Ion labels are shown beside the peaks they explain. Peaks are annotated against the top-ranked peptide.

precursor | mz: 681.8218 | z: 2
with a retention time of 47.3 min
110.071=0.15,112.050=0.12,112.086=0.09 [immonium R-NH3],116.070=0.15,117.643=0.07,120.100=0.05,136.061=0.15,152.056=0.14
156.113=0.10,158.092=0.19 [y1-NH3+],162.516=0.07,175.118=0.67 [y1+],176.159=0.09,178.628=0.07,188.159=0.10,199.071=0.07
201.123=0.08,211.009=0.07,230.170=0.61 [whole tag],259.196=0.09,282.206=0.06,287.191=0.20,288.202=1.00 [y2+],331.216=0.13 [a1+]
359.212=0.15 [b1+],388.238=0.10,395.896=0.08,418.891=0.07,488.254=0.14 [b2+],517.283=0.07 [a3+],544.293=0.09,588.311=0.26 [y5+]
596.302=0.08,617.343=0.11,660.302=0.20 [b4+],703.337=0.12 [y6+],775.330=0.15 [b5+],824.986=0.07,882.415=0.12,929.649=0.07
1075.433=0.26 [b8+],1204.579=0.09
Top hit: (tmt)-EEGDDGQDLR 99%
Elemental formula: C51[13C]4H88N15[15N]O24; Theoretical neutral mass: 1361.6262 Da; Error: +2.1 ppm; Matched intensity: 60%; Bonds covered: 6 of 9; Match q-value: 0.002; Source protein: A-kinase anchor protein 13 (AKAP13, Q12802); Residues the ladder does not order: G3-D4, G6-D8

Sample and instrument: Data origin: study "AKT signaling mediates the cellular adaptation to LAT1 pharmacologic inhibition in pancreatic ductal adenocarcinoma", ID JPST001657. Sampled organism(s): Homo sapiens. Experimental condition: strain: MIA PaCa-2; material: cells. Digestion enzyme: trypsin. Note that the instrument was Q Exactive.